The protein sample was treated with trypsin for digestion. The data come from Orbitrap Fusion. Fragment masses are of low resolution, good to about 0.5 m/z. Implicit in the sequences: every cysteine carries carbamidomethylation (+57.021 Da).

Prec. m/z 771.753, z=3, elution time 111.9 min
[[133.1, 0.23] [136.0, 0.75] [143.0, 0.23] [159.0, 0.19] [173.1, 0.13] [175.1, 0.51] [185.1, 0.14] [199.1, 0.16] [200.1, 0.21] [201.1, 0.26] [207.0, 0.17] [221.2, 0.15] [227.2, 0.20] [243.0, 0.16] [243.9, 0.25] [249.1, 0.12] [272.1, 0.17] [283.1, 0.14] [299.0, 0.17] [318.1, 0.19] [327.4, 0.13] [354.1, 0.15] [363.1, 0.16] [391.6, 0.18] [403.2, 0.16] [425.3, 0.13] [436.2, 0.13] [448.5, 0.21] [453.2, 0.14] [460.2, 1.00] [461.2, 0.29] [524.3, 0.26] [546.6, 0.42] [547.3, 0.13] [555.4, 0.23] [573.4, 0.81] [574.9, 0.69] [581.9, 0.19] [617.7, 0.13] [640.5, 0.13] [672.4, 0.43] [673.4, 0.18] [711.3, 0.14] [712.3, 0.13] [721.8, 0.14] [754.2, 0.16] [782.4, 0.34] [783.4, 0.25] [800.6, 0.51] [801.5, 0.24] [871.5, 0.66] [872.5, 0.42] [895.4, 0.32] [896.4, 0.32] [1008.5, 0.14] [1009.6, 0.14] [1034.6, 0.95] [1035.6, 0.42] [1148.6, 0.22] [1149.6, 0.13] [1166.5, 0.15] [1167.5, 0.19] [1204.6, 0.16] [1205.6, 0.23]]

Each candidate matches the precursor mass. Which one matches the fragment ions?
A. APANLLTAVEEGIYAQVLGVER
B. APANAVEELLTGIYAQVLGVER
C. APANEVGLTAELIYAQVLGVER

Answer: B
Match counts for b and y ions: 12 for A, 17 for B and 12 for C.

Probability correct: 0.99
Peak labels: 175.1 = y1, 403.2 = y3, 460.2 = y4, 573.4 = y5, 672.4 = y6, 800.6 = y7, 871.5 = y8, 1034.6 = y9, 1204.6 = y11, 354.1 = b4, 425.3 = b5, 524.3 = b6, 782.4 = b8, 1008.5 = b10, 1166.5 = b12, 640.5 = b13^2, 721.8 = b14^2, 1148.6 = b12-H2O, 555.4 = b11^2 or y5-H2O, 895.4 = b9 or y16^2, 136.0 = Imm-Y, 461.2 = y4 M+1, 673.4 = y6 M+1, 801.5 = y7 M+1, 872.5 = y8 M+1, 1035.6 = y9 M+1, 1149.6 = b12-H2O M+1